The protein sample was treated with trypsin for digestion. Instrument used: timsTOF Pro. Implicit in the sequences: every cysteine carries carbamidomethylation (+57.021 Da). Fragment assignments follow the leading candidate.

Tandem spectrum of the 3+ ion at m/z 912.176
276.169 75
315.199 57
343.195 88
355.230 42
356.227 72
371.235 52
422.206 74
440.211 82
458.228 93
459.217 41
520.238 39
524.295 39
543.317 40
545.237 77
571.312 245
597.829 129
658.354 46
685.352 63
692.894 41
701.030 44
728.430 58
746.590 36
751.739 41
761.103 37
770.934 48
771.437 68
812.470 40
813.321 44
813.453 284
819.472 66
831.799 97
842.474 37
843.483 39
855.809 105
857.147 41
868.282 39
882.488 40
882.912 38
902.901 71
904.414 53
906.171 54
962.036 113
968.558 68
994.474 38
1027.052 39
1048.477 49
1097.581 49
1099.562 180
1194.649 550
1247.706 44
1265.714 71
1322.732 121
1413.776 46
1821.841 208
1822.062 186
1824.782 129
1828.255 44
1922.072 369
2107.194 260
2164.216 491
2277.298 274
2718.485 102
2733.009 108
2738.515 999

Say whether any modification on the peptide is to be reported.
No reportable modification.

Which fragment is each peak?
371.235,y3
812.470,y7
968.558,y9
1097.581,y10
1194.649,y11
597.829,y11++
1322.732,y12
1922.072,y17
2107.194,y19
2164.216,y20
2277.298,y21
831.799,y23+++
343.195,b4
458.228,b5
571.312,b6
685.352,b8
813.453,b9
1265.714,b13
770.934,b15++
819.472,b16++
962.036,b19++
440.211,b5-H2O
1247.706,b13-H2O
543.317,a6
906.171,precursor-H2O+++
276.169,FK internal
356.227,LGGK internal
728.430,PELLFK internal
771.437,b15++ isotope

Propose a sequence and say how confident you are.
GLATDLGGKPELLFKPEGVEAQLPVR
Match confidence: 0.99